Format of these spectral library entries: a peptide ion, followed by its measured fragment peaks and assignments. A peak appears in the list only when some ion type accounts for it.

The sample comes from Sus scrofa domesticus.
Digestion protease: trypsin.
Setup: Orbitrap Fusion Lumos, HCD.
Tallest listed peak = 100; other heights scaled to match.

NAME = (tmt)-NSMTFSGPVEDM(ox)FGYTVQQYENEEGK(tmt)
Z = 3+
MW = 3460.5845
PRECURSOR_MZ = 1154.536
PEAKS
[120.081, 19] [immonium F]
[136.075, 40] [immonium Y]
[169.133, 25] [int. PV-CO]
[173.128, 10] [int. TV-CO]
[197.128, 11] [int. PV]
[201.123, 9] [int. TV]
[230.170, 100] [cleaved tag]
[247.107, 12] [int. YT-H2O]
[257.124, 8] [int. QQ]
[263.069, 13] [int. DM(ox)]
[265.118, 9] [int. YT]
[304.129, 17] [int. GYT-H2O]
[322.139, 9] [int. GYT]
[326.171, 11] [int. PVE]
[344.213, 25] [b1]
[374.101, 21] [int. EDM(ox)-H2O]
[376.276, 34] [y1]
[392.112, 9] [int. EDM(ox)]
[403.250, 16] [a2]
[431.245, 35] [b2]
[433.297, 70] [y2]
[441.198, 15] [int. PVED]
[534.291, 19] [a3]
[544.277, 9] [b3-H2O]
[544.329, 11] [y3-H2O]
[562.286, 61] [b3]
[562.340, 40] [y3]
[635.339, 17] [a4]
[645.324, 18] [b4-H2O]
[663.333, 86] [b4]
[673.371, 13] [y4-H2O]
[691.383, 28] [y4]
[782.407, 25] [a5]
[792.391, 10] [b5-H2O]
[805.425, 21] [y5]
[810.402, 48] [b5]
[869.438, 20] [a6]
[879.423, 12] [b6-H2O]
[897.434, 49] [b6]
[926.461, 8] [a7]
[934.467, 20] [y6]
[936.445, 25] [b7-H2O]
[954.455, 84] [b7]
[1097.531, 20] [y7]
[1122.579, 22] [a9]
[1150.576, 21] [b9]
[1208.567, 9] [y8-NH3]
[1336.627, 7] [y9-NH3]
[1394.642, 16] [b11]
$$$$
ID confidence: almost certain